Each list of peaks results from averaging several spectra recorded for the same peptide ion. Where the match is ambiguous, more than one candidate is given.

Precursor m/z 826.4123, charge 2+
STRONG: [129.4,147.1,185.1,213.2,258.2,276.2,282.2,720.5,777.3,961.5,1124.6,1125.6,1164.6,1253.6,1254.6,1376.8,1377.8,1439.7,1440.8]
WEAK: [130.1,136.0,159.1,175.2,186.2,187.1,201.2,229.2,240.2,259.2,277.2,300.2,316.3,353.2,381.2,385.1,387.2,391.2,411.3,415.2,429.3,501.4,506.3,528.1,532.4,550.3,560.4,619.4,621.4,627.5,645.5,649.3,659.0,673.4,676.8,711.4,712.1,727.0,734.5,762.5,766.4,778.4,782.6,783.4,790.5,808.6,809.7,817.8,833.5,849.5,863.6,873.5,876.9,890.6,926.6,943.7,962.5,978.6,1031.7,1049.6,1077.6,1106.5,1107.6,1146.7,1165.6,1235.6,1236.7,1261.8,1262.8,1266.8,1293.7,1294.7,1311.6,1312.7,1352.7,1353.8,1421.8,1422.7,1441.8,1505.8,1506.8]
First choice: VISVEYALRDDDEK, very strong, 99%
PTMs: none | Elemental formula: C71H114N18O27 | Theoretical neutral mass: 1650.8101 Da | Explained intensity: 73% | Bond coverage: 12 of 13 | Stretches of unproven order: V1-I2
Identified fragments: [(130.1, "y1-17"), (147.1, "y1"), (185.1, "a2"), (213.2, "b2"), (258.2, "y2-18"), (276.2, "y2"), (282.2, "b3-18"), (300.2, "b3"), (381.2, "b4-18"), (391.2, "y3"), (506.3, "y4"), (621.4, "y5"), (627.5, "y10^2"), (673.4, "b6-18"), (676.8, "y11^2"), (711.4, "y12-18^2"), (720.5, "y12^2"), (762.5, "b7"), (777.3, "y6"), (778.4, "y6 13C"), (817.8, "prec-18^2"), (873.5, "y7-17"), (890.6, "y7"), (961.5, "y8"), (962.5, "y8 13C"), (1031.7, "b9"), (1106.5, "y9-18"), (1107.6, "y9-17"), (1124.6, "y9"), (1125.6, "y9 13C"), (1146.7, "b10"), (1235.6, "y10-18"), (1236.7, "y10-18 13C"), (1253.6, "y10"), (1254.6, "y10 13C"), (1261.8, "b11"), (1262.8, "b11 13C"), (1352.7, "y11"), (1353.8, "y11 13C"), (1376.8, "b12"), (1377.8, "b12 13C"), (1421.8, "y12-18"), (1422.7, "y12-17"), (1439.7, "y12"), (1440.8, "y12 13C"), (1505.8, "b13"), (1506.8, "b13 13C")]

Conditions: Sample from Zea mays. Ion dissociation was performed by HCD. Fragments were measured at unit resolution, so match them within 0.5 m/z.